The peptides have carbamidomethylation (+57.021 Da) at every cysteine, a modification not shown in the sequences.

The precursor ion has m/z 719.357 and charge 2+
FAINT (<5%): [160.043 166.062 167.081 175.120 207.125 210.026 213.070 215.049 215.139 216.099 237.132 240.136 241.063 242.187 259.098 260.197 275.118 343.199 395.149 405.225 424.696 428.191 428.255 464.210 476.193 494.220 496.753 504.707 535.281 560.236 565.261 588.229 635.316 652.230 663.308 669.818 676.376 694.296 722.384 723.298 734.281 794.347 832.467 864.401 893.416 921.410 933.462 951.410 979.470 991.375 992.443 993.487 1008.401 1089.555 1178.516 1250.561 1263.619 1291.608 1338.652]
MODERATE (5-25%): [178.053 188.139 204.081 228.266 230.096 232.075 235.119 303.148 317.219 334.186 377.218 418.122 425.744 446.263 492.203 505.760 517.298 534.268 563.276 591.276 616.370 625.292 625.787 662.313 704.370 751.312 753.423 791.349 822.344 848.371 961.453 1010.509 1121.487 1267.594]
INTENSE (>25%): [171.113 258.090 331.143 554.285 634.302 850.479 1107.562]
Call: VACPCPHVAEGLK 99%
Modifications: only the fixed ones
Elemental formula: C61H100N18O18S2
Theoretical neutral mass: 1436.6904 Da
Explained intensity: 79%
Cleavages seen: 12 of 12
Precursor neutral mass: 1436.699 Da
Residues the ladder does not order: none
Peak labels:
mz,ion
1107.56,y10
850.48,y8
258.09,CP internal
554.29,y10++
331.14,b3
634.30,y11++
171.11,b2
517.30,y5
230.10,CP-CO internal
625.79,y11-NH3++
418.12,CPC internal
616.37,y6
1010.51,y9
317.22,y3
753.42,y7
505.76,y9++
235.12,PH internal
232.08,AC internal
1267.59,y11
492.20,PCPH internal
662.31,PCPHVA internal
303.15,a3
425.74,y8++
625.29,y11-H2O++
534.27,PHVAE internal
822.34,b7
446.26,y4
334.19,PHV internal
204.08,AC-CO internal
377.22,y7++
1121.49,b10
1089.56,y10-H2O
832.47,y8-H2O
921.41,b8
1178.52,b11
260.20,y2
207.13,PH-CO internal
992.44,b9
405.23,PHVA internal
1291.61,b12
993.49,y9-NH3
893.42,a8
669.82,y12++
494.22,CPHV internal
794.35,a7
496.75,y9-H2O++
428.26,y4-H2O
1250.56,y11-NH3
588.23,b5
395.15,CPH internal
428.19,b4
242.19,y2-H2O
560.24,a5

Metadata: The sample is from Temnothorax nylanderi. The protease used was trypsin. Instrument: Q Exactive HF, HCD.